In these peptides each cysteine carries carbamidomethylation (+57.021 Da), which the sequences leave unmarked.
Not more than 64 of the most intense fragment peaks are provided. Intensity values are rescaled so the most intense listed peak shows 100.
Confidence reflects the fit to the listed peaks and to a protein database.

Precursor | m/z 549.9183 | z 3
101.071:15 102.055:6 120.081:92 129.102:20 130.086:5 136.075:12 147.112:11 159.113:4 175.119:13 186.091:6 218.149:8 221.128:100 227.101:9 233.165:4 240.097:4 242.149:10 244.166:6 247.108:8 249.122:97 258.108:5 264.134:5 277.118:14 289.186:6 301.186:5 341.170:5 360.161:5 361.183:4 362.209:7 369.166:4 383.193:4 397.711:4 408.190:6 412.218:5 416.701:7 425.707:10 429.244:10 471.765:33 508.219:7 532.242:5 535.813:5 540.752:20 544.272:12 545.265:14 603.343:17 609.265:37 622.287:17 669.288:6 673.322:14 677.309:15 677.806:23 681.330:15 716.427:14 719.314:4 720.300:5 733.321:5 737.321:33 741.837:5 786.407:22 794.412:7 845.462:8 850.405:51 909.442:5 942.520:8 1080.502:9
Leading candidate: FEQYGNDLHDQGPK (near certain)
Calculated mass: 1646.7325 Da; Error: +0.3 ppm; Explained intensity: 47%; Cleavages seen: 11 of 13; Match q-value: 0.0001; Organism: Marchantia polymorpha; Neutral mass: 1646.733 Da; Residues whose order the peaks leave open: F1-E2, G5-N6
Peak identities: Q immonium 101.071 | E immonium 102.055 | F immonium 120.081 | y1-18 129.102 | y1-17 130.086 | Y immonium 136.075 | y1 147.112 | EQ-18 internal 240.097 | y2 244.166 | a2 249.122 | EQ internal 258.108 | b2 277.118 | y3 301.186 | y6^2 341.170 | y7^2 397.711 | y4-17 412.218 | y4 429.244 | y10-17^2 532.242 | y10^2 540.752 | y5 544.272 | y11^2 622.287 | y12-18^2 677.309 | y12-17^2 677.806 | y6 681.330 | y13-18^2 741.837 | y7 794.412 | y8 909.442 | y10 1080.502
Likely also present: TFLQTM[Oxidation]ADR (2+, m/z 549.77): y1 175.119 | y3 361.183 | b3 362.209 | y4 508.219 | y5 609.265 | y6 737.321 | y7 850.405

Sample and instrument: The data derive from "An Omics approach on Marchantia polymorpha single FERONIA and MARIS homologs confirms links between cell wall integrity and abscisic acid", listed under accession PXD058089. Species sampled: Marchantia polymorpha. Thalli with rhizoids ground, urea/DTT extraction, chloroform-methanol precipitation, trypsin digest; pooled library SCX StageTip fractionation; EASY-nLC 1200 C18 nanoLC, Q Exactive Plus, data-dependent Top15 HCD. Sample conditions: run type: fraction series; material: thallus with rhizoids; pooled conditions: Tak-1, Tak-2, Mpfer-1, Mpmri-1; extract: strong cation exchange fractionation; fraction: SCX fraction 7. Proteolysis was carried out with trypsin. MS2 spectra: HCD, acquired on Q Exactive Plus.